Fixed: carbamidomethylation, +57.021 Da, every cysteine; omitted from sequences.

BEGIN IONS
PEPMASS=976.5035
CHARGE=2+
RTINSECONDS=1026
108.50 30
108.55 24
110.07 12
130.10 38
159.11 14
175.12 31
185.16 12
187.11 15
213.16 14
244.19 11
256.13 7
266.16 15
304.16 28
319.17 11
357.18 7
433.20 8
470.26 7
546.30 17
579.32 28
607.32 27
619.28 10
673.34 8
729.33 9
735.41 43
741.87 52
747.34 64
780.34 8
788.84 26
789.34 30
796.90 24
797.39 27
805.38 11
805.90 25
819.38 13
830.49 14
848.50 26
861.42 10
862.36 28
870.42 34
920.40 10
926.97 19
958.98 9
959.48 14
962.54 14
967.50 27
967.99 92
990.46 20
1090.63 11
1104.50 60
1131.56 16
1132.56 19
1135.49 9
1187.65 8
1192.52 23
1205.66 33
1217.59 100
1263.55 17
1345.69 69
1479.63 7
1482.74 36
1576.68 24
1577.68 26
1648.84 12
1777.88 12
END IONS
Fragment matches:
y1	175.12
y2	304.16
y3	433.20
y4	619.28
y5	747.34
y6	862.36
y7	990.46
y8	1104.50
y9	1217.59
y10	1345.69
y10++	673.34
y11	1482.74
y11++	741.87
y12++	805.90
y13++	870.42
y14++	926.97
b2	213.16
b4	470.26
b5	607.32
b6	735.41
b7	848.50
b8	962.54
b9	1090.63
b10	1205.66
b13	1648.84
b14	1777.88
y5-H2O	729.33
y12-H2O++	796.90
y12-NH3++	797.39
y13-H2O++	861.42
b7-H2O	830.49
b10-H2O	1187.65
a2	185.16
a5	579.32
prec-H2O++	967.50
prec-NH3++	967.99
internal HK	266.16
immonium H	110.07
Peptide: VLEQHKLNKDQWEER - 0.99
PTMs: none
Molecular formula: C85H134N26O27
Error: +0.7 ppm
Bonds covered: 14 of 14
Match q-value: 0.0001
From protein: Moesin (MSN, P26038)
Neutral mass: 1950.992 Da
Residues whose order the peaks leave open: none

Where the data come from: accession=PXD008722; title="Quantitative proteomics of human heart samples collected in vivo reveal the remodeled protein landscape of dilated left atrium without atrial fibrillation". Sample species: Homo sapiens. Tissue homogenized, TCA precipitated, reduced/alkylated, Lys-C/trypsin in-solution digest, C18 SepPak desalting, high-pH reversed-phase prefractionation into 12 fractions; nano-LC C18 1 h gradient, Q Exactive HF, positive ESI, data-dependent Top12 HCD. Recorded for this sample: material: right atrium biopsy; clinical group: mitral valve regurgitation; fraction: 5. For digestion, trypsin was used. Fragmented by HCD.